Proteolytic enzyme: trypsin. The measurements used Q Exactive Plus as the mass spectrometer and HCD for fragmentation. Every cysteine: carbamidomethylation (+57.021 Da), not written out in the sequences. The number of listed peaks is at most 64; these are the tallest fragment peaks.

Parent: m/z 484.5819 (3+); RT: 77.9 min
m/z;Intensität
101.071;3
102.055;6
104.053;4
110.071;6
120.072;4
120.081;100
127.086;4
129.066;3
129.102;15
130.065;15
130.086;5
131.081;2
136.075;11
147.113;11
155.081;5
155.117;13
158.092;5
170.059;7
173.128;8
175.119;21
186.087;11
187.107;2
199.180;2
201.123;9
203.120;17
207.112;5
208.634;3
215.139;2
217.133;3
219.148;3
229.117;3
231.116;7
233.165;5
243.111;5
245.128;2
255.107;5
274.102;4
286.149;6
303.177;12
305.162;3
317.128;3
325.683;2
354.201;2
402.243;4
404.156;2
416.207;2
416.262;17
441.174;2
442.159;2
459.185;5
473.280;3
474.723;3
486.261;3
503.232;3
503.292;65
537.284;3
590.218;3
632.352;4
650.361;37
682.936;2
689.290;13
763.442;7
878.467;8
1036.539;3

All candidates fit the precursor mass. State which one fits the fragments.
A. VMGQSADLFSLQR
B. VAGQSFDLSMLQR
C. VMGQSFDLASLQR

Best fit: A

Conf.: high
Explained peaks:
ion	m/z
immonium Q	101.071
immonium M	104.053
immonium F	120.081
y1-NH3	158.092
int(SL-CO)	173.128
y1	175.119
int(GQ)	186.087
int(SL)	201.123
a2	203.120
y3^2+	208.634
int(DL)	229.117
b2	231.116
int(SAD)	274.102
y2-NH3	286.149
y2	303.177
int(MGQ)	317.128
y5^2+	325.683
int(MGQS)	404.156
y3	416.262
y4-NH3	486.261
b5	503.232
y4	503.292
y5-H2O	632.352
y5	650.361
b7	689.290
y6	763.442
y7	878.467
y9	1036.539